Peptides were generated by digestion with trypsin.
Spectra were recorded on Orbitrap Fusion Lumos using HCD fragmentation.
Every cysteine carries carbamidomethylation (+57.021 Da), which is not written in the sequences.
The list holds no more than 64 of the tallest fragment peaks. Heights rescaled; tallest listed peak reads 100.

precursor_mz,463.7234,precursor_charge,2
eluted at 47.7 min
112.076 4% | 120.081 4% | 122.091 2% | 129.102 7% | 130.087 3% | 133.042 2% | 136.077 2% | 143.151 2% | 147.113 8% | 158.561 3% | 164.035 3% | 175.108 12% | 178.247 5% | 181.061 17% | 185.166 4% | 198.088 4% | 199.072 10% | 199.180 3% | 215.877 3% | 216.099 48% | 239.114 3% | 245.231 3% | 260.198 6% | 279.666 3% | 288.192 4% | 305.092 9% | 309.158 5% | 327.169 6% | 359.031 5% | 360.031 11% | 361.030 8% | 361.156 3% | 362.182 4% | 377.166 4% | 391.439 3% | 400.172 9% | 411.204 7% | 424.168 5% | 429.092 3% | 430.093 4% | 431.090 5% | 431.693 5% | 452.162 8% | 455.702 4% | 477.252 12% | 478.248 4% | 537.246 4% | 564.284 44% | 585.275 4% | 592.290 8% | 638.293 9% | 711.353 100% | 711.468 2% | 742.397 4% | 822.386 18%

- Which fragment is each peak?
  711.35	y6
216.10	b2
564.28	y5
822.39	y7-NH3
477.25	y4
199.07	b2-NH3
305.09	internal SGC
452.16	internal FSGC
147.11	y1
129.10	y1-H2O
411.20	y7-H2O^2+
260.20	y2
198.09	b2-H2O
120.08	imm F
130.09	y1-NH3
133.04	imm C(cam)

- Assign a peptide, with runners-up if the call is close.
  1. SQFSGCIK - 0.99